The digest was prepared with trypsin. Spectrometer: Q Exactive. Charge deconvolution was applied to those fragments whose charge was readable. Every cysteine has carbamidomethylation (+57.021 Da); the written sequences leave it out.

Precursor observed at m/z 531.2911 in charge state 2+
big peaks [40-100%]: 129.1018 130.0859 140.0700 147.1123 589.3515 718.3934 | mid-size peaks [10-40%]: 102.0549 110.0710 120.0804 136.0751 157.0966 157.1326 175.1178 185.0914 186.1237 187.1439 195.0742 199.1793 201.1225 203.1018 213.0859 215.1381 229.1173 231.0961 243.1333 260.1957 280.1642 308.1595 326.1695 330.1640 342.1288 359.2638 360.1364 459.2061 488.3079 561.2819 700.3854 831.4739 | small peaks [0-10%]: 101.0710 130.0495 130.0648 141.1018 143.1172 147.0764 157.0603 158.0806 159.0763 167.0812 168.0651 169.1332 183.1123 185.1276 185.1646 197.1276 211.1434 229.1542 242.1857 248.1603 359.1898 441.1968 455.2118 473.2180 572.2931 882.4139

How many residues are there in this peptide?
The peptide is 9 residues long.

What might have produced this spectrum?
ETLETEVIK, 99%

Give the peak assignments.
* 147.11 = y1
* 260.20 = y2
* 359.26 = y3
* 488.31 = y4
* 589.35 = y5
* 718.39 = y6
* 831.47 = y7
* 231.10 = b2
* 473.22 = b4
* 129.10 = y1-H2O
* 130.09 = y1-NH3
* 242.19 = y2-H2O
* 700.39 = y6-H2O
* 213.09 = b2-H2O
* 326.17 = b3-H2O
* 455.21 = b4-H2O
* 102.05 = a1
* 203.10 = a2
* 330.16 = TEV internal
* 342.13 = ETE-H2O internal
* 360.14 = ETE internal
* 459.21 = ETEV internal

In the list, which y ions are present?
y1, y2, y3, y4, y5, y6 and y7.

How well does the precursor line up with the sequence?
m/z (calc) = 531.2899; error = +2.3 ppm.

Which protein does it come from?
Vacuolar protein sorting-associated protein 1 (DASC09_013730, A0AAV5QIS5, Saccharomycopsis crataegensis), residues 591 to 599.